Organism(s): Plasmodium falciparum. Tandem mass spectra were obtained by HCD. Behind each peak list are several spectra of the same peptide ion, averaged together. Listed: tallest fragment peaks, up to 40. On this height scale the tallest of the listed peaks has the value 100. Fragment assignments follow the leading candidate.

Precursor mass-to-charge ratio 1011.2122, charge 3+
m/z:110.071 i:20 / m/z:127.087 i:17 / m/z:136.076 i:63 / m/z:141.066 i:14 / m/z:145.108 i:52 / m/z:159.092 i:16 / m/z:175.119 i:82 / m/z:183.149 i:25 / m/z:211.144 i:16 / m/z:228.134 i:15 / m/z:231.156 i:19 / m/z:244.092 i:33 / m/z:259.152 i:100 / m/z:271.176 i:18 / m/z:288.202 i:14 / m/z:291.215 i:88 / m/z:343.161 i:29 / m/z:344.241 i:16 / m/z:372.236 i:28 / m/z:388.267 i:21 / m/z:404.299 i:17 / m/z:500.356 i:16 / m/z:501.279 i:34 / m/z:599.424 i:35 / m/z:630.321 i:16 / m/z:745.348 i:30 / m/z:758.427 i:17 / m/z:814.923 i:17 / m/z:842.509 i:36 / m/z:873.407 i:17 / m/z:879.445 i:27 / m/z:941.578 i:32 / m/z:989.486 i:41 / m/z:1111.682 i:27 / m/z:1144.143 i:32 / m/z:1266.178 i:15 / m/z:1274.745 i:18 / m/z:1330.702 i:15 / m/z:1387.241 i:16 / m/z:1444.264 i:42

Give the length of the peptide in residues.
The peptide has 24 residues.

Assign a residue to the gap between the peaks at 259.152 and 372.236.
For a gap of 113.084, the match is leucine or isoleucine (L/I), with residue mass 113.084.

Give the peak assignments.
175.119 [y(1) +R]; 288.202 [y(2) +I]; 500.356 [y(4) +VI]; 599.424 [y(5) +V]; 842.509 [y(7) +NE]; 941.578 [y(8) +V]; 1111.682 [y(10) +GI]; 1274.745 [y(11) +Y]; 1144.143 [y(19) 2+]; 1266.178 [y(21) 2+ +ED]; 1330.702 [y(22) 2+ +E]; 1387.241 [y(23) 2+ +I]; 259.152 [b(1) +[iTRAQ4plex]-N]; 372.236 [b(2) +I]; 501.279 [b(3) +E]; 630.321 [b(4) +E]; 745.348 [b(5) +D]; 873.407 [b(6) +Q]; 814.923 [b(12) 2+]; 879.445 [b(13) 2+ +E]; 989.486 [b(15) 2+ +YG]; 271.176 [y(2)-NH3]; 231.156 [a(1)]; 344.241 [a(2)]; 183.149 [internal-PI-CO]; 211.144 [internal-PI]; 244.092 [internal-DQ]; 343.161 [internal-VNE]; 136.076 [Imm-Y]; 145.108 [cleaved tag]

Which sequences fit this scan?
[iTRAQ4plex]-NIEEDQLRPIFEEYGIVNEVVIIR (very high, 99%)

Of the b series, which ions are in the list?
b1, b2, b3, b4, b5, b6, b12, b13 and b15.

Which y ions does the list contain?
y1, y2, y4, y5, y7, y8, y10, y11, y19, y21, y22 and y23.